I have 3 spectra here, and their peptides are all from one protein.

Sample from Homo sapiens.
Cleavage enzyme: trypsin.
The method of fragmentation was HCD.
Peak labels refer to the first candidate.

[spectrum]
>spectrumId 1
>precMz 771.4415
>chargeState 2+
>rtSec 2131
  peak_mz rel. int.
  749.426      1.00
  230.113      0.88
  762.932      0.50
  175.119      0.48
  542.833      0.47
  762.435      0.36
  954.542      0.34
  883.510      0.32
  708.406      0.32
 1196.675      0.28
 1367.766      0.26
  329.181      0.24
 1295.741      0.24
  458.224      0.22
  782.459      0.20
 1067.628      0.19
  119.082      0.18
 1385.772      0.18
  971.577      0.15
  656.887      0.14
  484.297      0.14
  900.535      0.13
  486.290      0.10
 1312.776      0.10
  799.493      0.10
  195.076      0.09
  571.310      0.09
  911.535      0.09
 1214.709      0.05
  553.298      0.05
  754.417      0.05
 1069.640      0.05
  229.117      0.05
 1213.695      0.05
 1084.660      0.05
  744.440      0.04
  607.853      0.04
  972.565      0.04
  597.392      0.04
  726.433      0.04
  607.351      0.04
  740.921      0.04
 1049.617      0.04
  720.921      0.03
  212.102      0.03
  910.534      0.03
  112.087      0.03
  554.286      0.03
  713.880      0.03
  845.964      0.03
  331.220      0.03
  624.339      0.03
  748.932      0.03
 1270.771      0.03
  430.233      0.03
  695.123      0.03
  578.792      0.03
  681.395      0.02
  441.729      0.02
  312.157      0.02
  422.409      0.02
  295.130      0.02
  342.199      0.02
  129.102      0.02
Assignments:
y(1) 175.119
y(2) 331.220
y(7) 799.493
y(8) 900.535
y(9) 971.577
y(9)²⁺ 486.290
y(10) 1084.660
y(10)²⁺ 542.833
y(11) 1213.695
y(11)²⁺ 607.351
y(12) 1312.776
y(12)²⁺ 656.887
y(13)²⁺ 720.921
b(2) 230.113
b(3) 329.181
b(4) 458.224
b(5) 571.310
b(13) 1367.766
y(4)-NH3 484.297
y(7)-NH3 782.459
y(8)-NH3 883.510
y(9)-NH3 954.542
y(10)-NH3 1067.628
y(11)-NH3 1196.675
y(12)-NH3 1295.741
b(2)-H2O 212.102
b(3)-NH3 312.157
b(5)-H2O 553.298
b(5)-NH3 554.286
b(6)-H2O 624.339
parent-H2O²⁺ 762.435
parent-NH3²⁺ 762.932
int VE 229.117
R-NH3 immonium 112.087
y(11)²⁺ M+1 607.853
y(11) M+1 1214.709
Likeliest peptide: TQVELATGQLGLRR 0.99

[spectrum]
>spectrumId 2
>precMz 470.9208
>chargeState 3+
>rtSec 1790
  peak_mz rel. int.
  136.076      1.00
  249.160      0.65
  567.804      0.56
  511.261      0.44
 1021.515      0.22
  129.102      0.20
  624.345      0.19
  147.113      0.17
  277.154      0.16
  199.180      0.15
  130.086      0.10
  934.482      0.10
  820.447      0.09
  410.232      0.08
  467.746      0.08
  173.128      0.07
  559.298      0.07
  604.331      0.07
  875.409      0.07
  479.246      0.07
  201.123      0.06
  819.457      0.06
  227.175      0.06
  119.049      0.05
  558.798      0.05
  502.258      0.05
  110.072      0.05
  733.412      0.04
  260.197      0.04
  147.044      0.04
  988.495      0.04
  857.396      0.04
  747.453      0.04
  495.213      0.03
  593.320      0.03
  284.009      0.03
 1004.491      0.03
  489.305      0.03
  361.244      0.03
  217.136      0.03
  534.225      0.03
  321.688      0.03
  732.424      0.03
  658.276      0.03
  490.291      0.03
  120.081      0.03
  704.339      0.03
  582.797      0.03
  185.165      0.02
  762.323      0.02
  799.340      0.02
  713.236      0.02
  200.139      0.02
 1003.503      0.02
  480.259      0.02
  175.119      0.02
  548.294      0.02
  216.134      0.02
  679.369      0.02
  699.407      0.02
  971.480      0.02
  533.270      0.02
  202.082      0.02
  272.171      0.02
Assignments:
y(1) 147.113
y(2) 260.197
y(3) 361.244
y(4) 489.305
y(5) 604.331
y(6) 732.424
y(7) 819.457
y(7)²⁺ 410.232
y(8) 934.482
y(8)²⁺ 467.746
y(9) 1021.515
y(9)²⁺ 511.261
y(10)²⁺ 567.804
y(11)²⁺ 624.345
b(2) 277.154
y(1)-H2O 129.102
y(1)-NH3 130.086
y(9)-H2O 1003.503
y(9)-NH3 1004.491
y(9)-H2O²⁺ 502.258
y(10)-H2O²⁺ 558.798
a(2) 249.160
int IS-CO 173.128
int LI-CO 199.180
int IS 201.123
int SK 216.134
int LI 227.175
Y immonium 136.076
y(10)-H2O²⁺ M+1 559.298
Likeliest peptide: YLISN[+0.9840]SKDQTIK 0.99

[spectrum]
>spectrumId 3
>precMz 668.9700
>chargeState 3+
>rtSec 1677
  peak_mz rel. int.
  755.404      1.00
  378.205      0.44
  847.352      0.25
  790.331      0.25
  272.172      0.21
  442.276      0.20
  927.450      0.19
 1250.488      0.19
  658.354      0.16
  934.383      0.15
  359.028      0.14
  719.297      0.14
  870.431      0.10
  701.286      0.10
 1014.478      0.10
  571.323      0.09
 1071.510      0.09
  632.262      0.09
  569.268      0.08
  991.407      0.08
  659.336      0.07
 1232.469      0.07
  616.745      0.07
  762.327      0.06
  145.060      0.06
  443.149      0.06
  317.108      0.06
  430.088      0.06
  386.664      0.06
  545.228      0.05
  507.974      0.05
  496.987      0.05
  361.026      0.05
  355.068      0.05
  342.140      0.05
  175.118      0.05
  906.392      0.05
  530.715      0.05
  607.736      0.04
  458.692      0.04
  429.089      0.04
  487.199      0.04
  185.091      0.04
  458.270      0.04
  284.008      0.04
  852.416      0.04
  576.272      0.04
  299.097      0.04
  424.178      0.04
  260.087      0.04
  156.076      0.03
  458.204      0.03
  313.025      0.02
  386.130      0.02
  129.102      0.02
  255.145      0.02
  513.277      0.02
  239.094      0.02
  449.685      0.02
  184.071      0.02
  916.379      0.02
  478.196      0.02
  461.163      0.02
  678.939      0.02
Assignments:
y(1) 175.118
y(2) 272.172
y(4) 442.276
y(5) 571.323
y(6) 658.354
y(7) 755.404
y(7)²⁺ 378.205
y(8) 870.431
y(9) 927.450
y(10) 1014.478
y(11) 1071.510
b(4) 458.204
b(7) 719.297
b(8) 790.331
b(9) 847.352
b(9)²⁺ 424.178
b(10) 934.383
b(11) 991.407
b(14) 1250.488
y(2)-NH3 255.145
y(8)-H2O 852.416
b(7)-H2O 701.286
b(8)-H2O²⁺ 386.664
b(10)-H2O 916.379
b(10)-H2O²⁺ 458.692
b(11)-H2O²⁺ 487.199
b(12)-H2O²⁺ 530.715
b(14)-H2O 1232.469
b(14)-H2O²⁺ 616.745
int GS 145.060
int PS 185.091
int SGD 260.087
int GSGD 317.108
Likeliest peptide: [+43.0058]-GSRNSSSAGSGSGDPSEGLPR 0.99

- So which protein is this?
  DDB1- and CUL4-associated factor 11 (DCAF11, Q8TEB1).

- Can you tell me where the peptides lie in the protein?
  GSRNSSSAGSGSGDPSEGLPR (2-22), TQVELATGQLGLRR (111-124), YLISNSKDQTIK (369-380).

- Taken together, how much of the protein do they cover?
  They cover 47 of 546 residues (9%).